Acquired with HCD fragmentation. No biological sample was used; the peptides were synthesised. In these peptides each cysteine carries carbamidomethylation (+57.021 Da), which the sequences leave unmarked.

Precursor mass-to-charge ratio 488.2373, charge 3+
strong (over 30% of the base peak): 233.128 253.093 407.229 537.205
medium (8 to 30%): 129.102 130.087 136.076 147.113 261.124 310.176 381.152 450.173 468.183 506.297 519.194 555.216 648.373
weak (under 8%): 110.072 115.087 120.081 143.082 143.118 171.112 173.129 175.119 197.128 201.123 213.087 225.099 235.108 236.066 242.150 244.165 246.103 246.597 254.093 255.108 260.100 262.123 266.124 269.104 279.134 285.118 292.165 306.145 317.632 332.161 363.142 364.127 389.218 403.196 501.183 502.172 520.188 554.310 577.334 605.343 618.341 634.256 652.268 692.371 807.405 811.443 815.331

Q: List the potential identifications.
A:
- DHQSSPYAAVPYK, near certain, 99%

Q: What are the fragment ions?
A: 147.113 = y1; 310.176 = y2; 407.229 = y3; 506.297 = y4; 577.334 = y5; 648.373 = y6; 253.093 = b2; 381.152 = b3; 468.183 = b4; 555.216 = b5; 652.268 = b6; 815.331 = b7; 129.102 = y1-H2O; 130.087 = y1-NH3; 292.165 = y2-H2O; 389.218 = y3-H2O; 363.142 = b3-H2O; 364.127 = b3-NH3; 450.173 = b4-H2O; 537.205 = b5-H2O; 269.104 = b5-H2O++; 634.256 = b6-H2O; 317.632 = b6-H2O++; 225.099 = a2; 115.087 = internal AA-CO; 143.082 = internal AA; 143.118 = internal AV-CO; 171.112 = internal AV; 197.128 = internal VP; 233.128 = internal PY-CO; 235.108 = internal YA; 242.150 = internal AAV; 261.124 = internal PY; 266.124 = internal HQ; 306.145 = internal YAA; 332.161 = internal PYA; 403.196 = internal PYAA; 110.072 = imm(H); 136.076 = imm(Y)

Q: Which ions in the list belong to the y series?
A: y1, y2, y3, y4, y5 and y6.

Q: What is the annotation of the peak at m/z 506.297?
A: m/z 506.297 is due to y4, that is, the last 4 residues (VPYK), charge 1+.

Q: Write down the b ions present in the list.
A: b2, b3, b4, b5, b6 and b7.